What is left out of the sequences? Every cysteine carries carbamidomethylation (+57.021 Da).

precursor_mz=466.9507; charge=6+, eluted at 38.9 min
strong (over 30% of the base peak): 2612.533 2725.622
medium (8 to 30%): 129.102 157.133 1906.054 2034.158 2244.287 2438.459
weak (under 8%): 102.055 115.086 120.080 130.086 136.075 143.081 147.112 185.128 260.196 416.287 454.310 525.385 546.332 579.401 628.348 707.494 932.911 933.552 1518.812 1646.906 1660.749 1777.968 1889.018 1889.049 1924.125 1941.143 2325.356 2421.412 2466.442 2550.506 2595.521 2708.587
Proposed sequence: ALIRVPLKKMKSIRETMKEQGVLK
Est. probability: 0.99
Modifications: none
Formula: C124H226N36O32S2
Explained intensity: 85%
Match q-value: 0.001
Source protein: Gastricsin (Pgc, Q9D7R7)
Protein positions: 17-40
Peak labels: 102.055 (E immonium) | 129.102 (y1-H2O) | 130.086 (y1-NH3) | 147.112 (y1) | 157.133 (a2) | 185.128 (b2) | 260.196 (y2) | 416.287 (y4) | 454.310 (b4) | 1518.812 (y13) | 1646.906 (y14) | 1777.968 (y15) | 1889.049 (y16-NH3) | 1906.054 (y16) | 2034.158 (y17) | 2244.287 (y19) | 2325.356 (y20-H2O) | 2595.521 (y22-NH3) | 2612.533 (y22) | 2708.587 (y23-NH3) | 2725.622 (y23)

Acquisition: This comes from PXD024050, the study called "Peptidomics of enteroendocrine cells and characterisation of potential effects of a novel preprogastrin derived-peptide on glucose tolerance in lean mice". The sample was sourced from Mus musculus. Data were acquired on peptides that had not been treated with a protease. MS/MS acquired on Q Exactive.